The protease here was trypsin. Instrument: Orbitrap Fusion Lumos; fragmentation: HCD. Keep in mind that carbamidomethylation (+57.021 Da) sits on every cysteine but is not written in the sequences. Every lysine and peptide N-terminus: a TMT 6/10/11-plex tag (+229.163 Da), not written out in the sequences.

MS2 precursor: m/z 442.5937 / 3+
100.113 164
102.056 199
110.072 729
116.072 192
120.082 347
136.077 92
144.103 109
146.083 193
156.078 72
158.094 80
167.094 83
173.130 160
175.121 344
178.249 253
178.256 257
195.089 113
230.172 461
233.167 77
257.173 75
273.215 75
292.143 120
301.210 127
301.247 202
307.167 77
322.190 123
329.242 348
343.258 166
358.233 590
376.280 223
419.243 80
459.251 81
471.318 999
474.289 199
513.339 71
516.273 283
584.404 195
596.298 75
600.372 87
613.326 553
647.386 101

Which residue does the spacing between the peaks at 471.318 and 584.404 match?
The peaks are 113.086 apart, matching leucine or isoleucine (L/I) with residue mass 113.084.

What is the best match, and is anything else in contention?
AGIIEPGHFR
Estimated probability: 99%

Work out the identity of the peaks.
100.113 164 none
102.056 199 immonium E
110.072 729 immonium H
116.072 192 none
120.082 347 immonium F
136.077 92 none
144.103 109 none
146.083 193 none
156.078 72 none
158.094 80 y1-NH3+
167.094 83 internal GH-CO
173.130 160 none
175.121 344 y1+
178.249 253 none
178.256 257 none
195.089 113 internal GH
230.172 461 intact tag
233.167 77 none
257.173 75 none
273.215 75 a1+
292.143 120 internal PGH
301.210 127 b1+
301.247 202 none
307.167 77 y5++
322.190 123 y2+
329.242 348 none
343.258 166 none
358.233 590 b2+
376.280 223 none
419.243 80 none
459.251 81 y3+
471.318 999 b3+
474.289 199 none
513.339 71 none
516.273 283 y4+
584.404 195 b4+
596.298 75 y5-NH3+
600.372 87 none
613.326 553 y5+
647.386 101 none